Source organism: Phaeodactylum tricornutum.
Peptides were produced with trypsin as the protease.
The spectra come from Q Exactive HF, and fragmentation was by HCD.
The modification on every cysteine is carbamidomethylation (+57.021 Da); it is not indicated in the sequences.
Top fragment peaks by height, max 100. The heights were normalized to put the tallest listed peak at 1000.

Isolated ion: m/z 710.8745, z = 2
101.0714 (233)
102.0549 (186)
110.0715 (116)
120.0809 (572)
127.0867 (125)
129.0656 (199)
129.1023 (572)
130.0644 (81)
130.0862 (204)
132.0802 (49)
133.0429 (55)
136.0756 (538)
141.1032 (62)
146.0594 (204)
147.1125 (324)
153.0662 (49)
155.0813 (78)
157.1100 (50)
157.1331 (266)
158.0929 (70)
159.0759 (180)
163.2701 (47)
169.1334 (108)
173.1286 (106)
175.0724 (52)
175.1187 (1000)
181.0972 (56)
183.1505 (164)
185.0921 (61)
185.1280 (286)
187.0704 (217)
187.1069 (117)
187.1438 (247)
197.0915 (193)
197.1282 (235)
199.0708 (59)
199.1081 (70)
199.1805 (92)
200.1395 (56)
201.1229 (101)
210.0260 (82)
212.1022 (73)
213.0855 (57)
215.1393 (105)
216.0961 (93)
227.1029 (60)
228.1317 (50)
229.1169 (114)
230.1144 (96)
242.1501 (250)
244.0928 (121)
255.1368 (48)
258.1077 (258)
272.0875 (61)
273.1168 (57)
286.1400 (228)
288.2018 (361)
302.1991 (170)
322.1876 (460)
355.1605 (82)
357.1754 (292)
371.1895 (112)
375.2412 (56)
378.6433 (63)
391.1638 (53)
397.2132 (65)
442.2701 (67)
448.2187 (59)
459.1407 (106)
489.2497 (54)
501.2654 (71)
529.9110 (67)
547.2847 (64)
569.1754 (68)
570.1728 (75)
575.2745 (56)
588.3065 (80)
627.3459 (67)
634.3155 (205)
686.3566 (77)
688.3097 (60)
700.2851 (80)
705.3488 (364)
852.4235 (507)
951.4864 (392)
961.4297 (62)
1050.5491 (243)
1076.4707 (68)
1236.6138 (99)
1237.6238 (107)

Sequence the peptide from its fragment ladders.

The neutral mass is 1419.734 Da for the 2+ precursor at m/z 710.8745.

y series | from C-terminus | start H2O + H+ (19.018):
y1 175.1187: +156.1009 = R
y 448.2187: +273.1000 = possibly C(+57.02) + L/I, or S + W
y 547.2847: +99.0660 = V
y 634.3155: +87.0308 = S
y 705.3488: +71.0333 = A
y 852.4235: +147.0747 = F
y 951.4864: +99.0629 = V
y 1050.5491: +99.0627 = V
y 1236.6138: +186.0647 = possibly W, or A + D, or E + G
Final y -> MH+: 184.13 = possibly A + L/I

b-ion series, N-terminus onward, starting at 1.007 (a proton):
b2 185.1280: +184.1207 = possibly A + L/I
b3 242.1501: +57.0221 = G
b4 371.1895: +129.0394 = E

The steps fix [gap 184.1207]GEVVFASV[gap 273.1000]R, where a mass stands for residues that they leave open.

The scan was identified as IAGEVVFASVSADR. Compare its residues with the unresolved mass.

IA weighs 184.121, for the gap of 184.1207.
SAD weighs 273.096, for the gap of 273.1000.
Total: 1419.736 Da calculated, 1419.734 Da from the precursor.

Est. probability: 99%
Ions assigned: 102.05 is imm(E); 120.08 is imm(F); 157.11 is y1-H2O; 157.13 is a2; 158.09 is y1-NH3; 175.12 is y1; 185.13 is b2; 242.15 is b3; 258.11 is internal AGE; 273.12 is y2-NH3; 286.14 is internal GEV; 357.18 is internal AGEV; 371.19 is b4; 448.22 is y4; 547.28 is y5; 634.32 is y6; 705.35 is y7; 852.42 is y8; 951.49 is y9; 1050.55 is y10; 1236.61 is y12; 1237.62 is y12 isotope